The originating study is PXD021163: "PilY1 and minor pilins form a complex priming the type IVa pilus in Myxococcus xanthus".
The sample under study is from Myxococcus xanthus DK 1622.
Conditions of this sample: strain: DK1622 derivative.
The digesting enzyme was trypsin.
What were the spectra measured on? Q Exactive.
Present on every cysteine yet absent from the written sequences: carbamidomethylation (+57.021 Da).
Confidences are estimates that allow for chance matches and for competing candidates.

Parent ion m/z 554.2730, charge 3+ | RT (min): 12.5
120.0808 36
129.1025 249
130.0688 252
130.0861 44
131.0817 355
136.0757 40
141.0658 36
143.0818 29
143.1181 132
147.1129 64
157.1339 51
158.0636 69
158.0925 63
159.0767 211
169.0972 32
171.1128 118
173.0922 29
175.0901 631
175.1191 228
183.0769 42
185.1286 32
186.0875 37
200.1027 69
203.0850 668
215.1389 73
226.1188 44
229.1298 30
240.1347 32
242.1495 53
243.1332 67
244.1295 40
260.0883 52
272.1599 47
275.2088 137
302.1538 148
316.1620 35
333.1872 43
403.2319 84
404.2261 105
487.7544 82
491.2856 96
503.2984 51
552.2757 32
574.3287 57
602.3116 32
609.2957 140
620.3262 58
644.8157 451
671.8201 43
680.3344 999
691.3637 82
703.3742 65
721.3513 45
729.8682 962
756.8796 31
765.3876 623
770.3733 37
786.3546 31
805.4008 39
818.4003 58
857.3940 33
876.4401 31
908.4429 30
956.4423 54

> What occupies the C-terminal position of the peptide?
Residue: arginine (R).

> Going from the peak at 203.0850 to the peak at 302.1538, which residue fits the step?
Taking the difference yields 99.0688, in agreement with valine (V), residue mass 99.0684.

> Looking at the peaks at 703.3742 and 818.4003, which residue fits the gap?
The separation is 115.0261, consistent with aspartate (D) at residue mass 115.0269.

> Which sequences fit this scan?
MAVAANERDEAVASAR
Confidence in the match: 99%

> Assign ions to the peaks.
y13++ 680.3344 | y14++ 729.8682 | b2 203.0850 | a2 175.0901 | y15++ 765.3876 | y12++ 644.8157 | AS-CO internal 131.0817 | y1 175.1191 | AS internal 159.0767 | b3 302.1538 | y11++ 609.2957 | AV-CO internal 143.1181 | AV internal 171.1128 | y4 404.2261 | y9++ 487.7544 | y7 703.3742 | y1-NH3 158.0925 | y8 818.4003 | y6 574.3287 | AVA internal 242.1495 | y5 503.2984 | y14-NH3++ 721.3513 | y13-NH3++ 671.8201 | y3 333.1872 | AN internal 186.0875 | AS-H2O internal 141.0658 | y3-NH3 316.1620 | y10++ 552.2757 | y15-NH3++ 756.8796 | y2-NH3 229.1298 | AA internal 143.0818

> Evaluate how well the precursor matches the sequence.
m/z calculated: 554.2739. Resulting error: -1.6 ppm.